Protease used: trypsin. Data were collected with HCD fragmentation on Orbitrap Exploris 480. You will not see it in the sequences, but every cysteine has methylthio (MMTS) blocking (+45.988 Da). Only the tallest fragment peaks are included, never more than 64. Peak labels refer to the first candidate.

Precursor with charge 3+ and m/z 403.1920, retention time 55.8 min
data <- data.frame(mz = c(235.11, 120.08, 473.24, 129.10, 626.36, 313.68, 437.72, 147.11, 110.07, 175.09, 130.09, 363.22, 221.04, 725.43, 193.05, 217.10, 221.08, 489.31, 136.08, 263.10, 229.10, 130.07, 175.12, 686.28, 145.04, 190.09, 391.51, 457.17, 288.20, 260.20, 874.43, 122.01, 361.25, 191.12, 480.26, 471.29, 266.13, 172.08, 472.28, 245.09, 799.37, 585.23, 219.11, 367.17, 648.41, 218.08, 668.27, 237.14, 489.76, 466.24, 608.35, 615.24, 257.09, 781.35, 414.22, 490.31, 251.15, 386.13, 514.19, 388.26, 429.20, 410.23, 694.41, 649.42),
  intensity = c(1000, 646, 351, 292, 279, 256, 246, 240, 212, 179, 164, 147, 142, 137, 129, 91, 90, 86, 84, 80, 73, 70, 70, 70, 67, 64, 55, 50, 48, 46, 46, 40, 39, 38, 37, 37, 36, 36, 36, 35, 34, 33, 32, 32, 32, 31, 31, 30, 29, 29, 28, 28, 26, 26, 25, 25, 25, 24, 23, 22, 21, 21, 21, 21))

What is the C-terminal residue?
K, lysine.

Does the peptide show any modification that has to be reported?
Negative.

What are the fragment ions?
immonium H: 110.07
immonium F: 120.08
y1-H2O: 129.10
y1-NH3: 130.09
y1: 147.11
int(FA-CO): 191.12
int(AC-CO): 193.05
int(FA): 219.11
int(AC): 221.04
a2: 235.11
int(VH): 237.14
b2-H2O: 245.09
y2: 260.20
b2: 263.10
int(HQ): 266.13
y5²⁺: 313.68
y3: 361.25
y6²⁺: 363.22
int(HQT): 367.17
int(CVH): 386.13
y7²⁺: 437.72
int(ACVH): 457.17
int(VHQT): 466.24
y4-H2O: 471.29
y8²⁺: 473.24
int(HQTL): 480.26
int(CVHQ): 514.19
y5-H2O: 608.35
y5: 626.36
y6: 725.43
y7: 874.43

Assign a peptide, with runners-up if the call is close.
DFACVHQTLK - 99%

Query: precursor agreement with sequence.
The theoretical m/z is 403.1915, which gives an error of +1.3 ppm.